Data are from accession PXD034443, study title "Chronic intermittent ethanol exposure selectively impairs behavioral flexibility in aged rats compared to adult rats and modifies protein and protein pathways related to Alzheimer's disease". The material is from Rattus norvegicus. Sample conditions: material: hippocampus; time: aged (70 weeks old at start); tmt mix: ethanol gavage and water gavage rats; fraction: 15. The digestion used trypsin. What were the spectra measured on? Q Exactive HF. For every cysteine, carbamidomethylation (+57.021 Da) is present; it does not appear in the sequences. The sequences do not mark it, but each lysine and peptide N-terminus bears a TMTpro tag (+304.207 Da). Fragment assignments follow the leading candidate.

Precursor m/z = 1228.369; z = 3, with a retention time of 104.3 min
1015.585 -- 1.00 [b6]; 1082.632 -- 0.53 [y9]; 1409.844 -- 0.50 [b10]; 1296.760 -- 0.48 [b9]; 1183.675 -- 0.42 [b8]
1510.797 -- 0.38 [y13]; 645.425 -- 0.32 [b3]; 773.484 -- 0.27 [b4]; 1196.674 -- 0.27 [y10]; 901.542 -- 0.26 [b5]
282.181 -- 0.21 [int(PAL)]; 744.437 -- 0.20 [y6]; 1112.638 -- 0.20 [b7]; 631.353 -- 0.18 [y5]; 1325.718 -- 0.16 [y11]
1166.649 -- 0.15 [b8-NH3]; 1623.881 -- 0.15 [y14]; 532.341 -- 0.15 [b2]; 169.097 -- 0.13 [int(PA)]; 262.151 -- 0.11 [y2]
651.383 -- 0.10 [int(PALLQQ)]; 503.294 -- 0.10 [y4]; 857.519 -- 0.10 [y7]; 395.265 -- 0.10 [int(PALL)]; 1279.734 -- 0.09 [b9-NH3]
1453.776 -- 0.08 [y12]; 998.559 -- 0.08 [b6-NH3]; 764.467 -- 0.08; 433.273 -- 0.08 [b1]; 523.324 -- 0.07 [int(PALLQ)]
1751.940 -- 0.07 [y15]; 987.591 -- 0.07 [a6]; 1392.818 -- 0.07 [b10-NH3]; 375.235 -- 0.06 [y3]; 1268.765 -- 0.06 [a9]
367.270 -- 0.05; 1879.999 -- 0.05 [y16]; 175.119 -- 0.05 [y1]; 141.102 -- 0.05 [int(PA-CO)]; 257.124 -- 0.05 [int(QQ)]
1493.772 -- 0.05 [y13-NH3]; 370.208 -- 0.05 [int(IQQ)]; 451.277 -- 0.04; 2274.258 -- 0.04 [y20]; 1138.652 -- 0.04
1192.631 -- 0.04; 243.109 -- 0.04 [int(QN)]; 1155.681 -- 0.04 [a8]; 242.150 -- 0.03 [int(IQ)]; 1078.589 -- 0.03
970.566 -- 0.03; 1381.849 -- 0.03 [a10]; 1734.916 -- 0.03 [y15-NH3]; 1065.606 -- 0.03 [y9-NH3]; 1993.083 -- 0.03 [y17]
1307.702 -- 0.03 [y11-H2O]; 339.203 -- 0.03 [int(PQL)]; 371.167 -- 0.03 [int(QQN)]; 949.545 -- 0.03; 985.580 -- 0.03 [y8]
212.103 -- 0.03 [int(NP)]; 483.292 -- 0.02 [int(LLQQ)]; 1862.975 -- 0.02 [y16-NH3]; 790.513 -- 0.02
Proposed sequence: QVIQQNPALLPALLQQLGQENPQLLQQISR
Est. probability: 99%
Chemical formula: C157[13C]7H277N45[15N]2O48
Monoisotopic mass: 3682.0855 Da
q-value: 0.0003
From protein: UV excision repair protein RAD23 (Rad23a, A6IY71)
Position in protein: 246-275
Residues the ladder does not order: P11-L13